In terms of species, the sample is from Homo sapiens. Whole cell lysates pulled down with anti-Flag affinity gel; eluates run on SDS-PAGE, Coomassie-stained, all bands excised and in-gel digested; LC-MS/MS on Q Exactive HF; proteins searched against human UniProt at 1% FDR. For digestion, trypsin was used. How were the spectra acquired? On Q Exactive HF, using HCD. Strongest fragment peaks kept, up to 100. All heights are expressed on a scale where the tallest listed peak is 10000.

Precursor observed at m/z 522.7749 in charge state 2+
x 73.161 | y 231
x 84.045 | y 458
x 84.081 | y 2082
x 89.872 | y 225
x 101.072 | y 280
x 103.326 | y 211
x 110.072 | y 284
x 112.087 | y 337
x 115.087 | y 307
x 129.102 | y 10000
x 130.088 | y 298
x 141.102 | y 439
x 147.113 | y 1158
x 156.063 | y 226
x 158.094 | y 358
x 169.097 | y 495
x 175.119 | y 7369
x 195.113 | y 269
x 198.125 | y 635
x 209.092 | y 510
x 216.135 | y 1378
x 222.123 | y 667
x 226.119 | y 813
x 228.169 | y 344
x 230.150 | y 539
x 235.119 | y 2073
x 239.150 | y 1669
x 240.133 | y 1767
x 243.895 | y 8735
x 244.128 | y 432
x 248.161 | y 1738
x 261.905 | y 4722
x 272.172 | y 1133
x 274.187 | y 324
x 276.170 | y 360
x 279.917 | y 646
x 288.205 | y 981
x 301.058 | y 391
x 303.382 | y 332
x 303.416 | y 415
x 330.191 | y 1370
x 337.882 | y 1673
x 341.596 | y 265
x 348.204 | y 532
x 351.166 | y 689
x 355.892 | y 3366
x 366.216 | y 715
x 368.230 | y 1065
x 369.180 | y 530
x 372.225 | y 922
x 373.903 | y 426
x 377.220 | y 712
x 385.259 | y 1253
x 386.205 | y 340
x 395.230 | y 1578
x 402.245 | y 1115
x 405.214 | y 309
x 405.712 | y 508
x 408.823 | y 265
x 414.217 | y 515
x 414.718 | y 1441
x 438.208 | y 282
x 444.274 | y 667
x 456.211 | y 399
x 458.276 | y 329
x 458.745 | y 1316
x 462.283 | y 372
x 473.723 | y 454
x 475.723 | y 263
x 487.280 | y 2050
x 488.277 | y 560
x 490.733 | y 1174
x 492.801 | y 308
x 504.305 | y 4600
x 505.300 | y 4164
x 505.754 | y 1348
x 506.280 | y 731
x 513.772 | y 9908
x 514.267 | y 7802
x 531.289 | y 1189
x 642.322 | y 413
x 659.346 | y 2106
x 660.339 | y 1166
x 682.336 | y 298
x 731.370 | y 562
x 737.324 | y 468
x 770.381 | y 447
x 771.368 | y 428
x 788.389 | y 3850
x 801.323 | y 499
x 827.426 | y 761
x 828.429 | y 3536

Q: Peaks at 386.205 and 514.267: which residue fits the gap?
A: The residue matching the gap of 128.062 is glutamine (Q), residue mass 128.059.

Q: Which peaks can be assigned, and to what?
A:
175.119,y1+ +R
274.187,y2+ +V
402.245,y3+ +Q
531.289,y4+ +E
659.346,y5+ +Q
788.389,y6+ +E
458.745,y7++ +K
386.205,b3+ +QKE
514.267,b4+ +Q
771.368,b6+ +EQ
158.094,y1-NH3+
642.322,y5-NH3+
770.381,y6-H2O+
239.150,b2-H2O+
240.133,b2-NH3+
369.180,b3-NH3+
101.072,a1+
513.772,prec-H2O++
84.045,Imm-E-H2O
84.081,Imm-K-NH3
112.087,Imm-R-NH3

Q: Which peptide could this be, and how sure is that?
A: QKEQEQVR (0.99)